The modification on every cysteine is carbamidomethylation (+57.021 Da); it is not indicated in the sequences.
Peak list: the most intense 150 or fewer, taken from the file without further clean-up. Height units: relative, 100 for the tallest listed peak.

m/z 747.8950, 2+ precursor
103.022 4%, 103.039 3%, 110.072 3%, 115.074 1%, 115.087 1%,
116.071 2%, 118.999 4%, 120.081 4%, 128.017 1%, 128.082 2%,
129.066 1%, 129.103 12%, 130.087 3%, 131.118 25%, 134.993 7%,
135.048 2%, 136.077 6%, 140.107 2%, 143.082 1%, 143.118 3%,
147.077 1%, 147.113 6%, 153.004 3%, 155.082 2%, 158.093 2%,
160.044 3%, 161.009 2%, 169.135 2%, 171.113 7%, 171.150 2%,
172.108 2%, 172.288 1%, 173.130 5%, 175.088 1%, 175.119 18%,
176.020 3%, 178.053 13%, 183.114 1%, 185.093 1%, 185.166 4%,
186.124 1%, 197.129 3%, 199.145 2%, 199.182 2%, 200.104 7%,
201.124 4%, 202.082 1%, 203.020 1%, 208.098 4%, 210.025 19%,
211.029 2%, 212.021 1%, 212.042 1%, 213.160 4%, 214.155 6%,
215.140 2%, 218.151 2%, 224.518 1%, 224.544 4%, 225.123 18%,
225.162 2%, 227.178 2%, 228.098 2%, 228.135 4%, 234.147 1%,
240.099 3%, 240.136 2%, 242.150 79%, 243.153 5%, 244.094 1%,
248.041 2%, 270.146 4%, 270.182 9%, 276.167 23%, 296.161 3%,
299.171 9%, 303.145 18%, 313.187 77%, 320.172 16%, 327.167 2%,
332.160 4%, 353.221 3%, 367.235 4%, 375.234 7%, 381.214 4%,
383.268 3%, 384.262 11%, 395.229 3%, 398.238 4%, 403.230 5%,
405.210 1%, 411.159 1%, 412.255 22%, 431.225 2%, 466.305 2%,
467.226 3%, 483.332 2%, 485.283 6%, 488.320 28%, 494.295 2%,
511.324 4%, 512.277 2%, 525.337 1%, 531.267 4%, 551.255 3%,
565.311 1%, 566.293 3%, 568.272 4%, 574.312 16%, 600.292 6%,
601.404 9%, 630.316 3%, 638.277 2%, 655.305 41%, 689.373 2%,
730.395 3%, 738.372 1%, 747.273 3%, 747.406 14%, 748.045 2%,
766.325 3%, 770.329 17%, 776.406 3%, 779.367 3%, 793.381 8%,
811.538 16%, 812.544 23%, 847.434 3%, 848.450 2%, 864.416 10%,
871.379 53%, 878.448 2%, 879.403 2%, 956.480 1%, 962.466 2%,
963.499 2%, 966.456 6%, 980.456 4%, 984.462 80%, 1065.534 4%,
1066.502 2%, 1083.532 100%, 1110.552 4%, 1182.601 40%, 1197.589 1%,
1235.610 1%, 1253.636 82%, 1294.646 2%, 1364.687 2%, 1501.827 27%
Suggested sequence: LQAVVLTDSYETR
How sure: 0.99
Mods: none
Molecular formula: C65H107N17O23
Calculated monoisotopic mass: 1493.7726 Da
Precursor error: +1.9 ppm
Explained intensity: 61%
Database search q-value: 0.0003
Source protein: Translation initiation factor eIF2B subunit epsilon (GCD6, P32501)
Residues: 27-39
Taxon: Saccharomyces cerevisiae
Stretches of unproven order: L1-Q2
Annotation: 175.12 [y1]; 276.17 [y2]; 405.21 [y3]; 568.27 [y4]; 655.31 [y5]; 770.33 [y6]; 871.38 [y7]; 984.46 [y8]; 1083.53 [y9]; 1182.60 [y10]; 1253.64 [y11]; 242.15 [b2]; 313.19 [b3]; 412.26 [b4]; 511.32 [b5]; 158.09 [y1-NH3]; 638.28 [y5-NH3]; 966.46 [y8-H2O]; 1066.50 [y9-NH3]; 225.12 [b2-NH3]; 296.16 [b3-NH3]; 395.23 [b4-NH3]; 494.30 [b5-NH3]; 214.16 [a2]; 384.26 [a4]; 483.33 [a5]; 143.12 [AV-CO internal]; 171.11 [AV internal]; 171.15 [VV-CO internal]; 172.11 [QA-CO internal]; 185.17 [VL-CO internal]; 197.13 [LT-H2O internal]; 199.15 [VV internal]; 200.10 [QA internal]; 213.16 [VL internal]; 215.14 [LT internal]; 270.18 [AVV internal]; 299.17 [QAV internal]; 383.27 [AVVL internal]; 398.24 [QAVV internal]; 136.08 [immonium Y]; 243.15 [b2 M+1]

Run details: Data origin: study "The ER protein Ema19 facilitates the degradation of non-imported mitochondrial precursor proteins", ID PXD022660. The study covers Chlamydomonas reinhardtii and Saccharomyces cerevisiae. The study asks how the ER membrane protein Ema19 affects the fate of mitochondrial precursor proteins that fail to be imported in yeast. Sample conditions: material: cell lysate; medium: full medium with 2% glucose; extract: GFP-Trap co-immunoprecipitation, on-bead tryptic digest. Cleavage enzyme: trypsin. MS/MS acquired on Q Exactive HF. Fragment m/z values are singly charged equivalents where a charge could be assigned, and as recorded otherwise.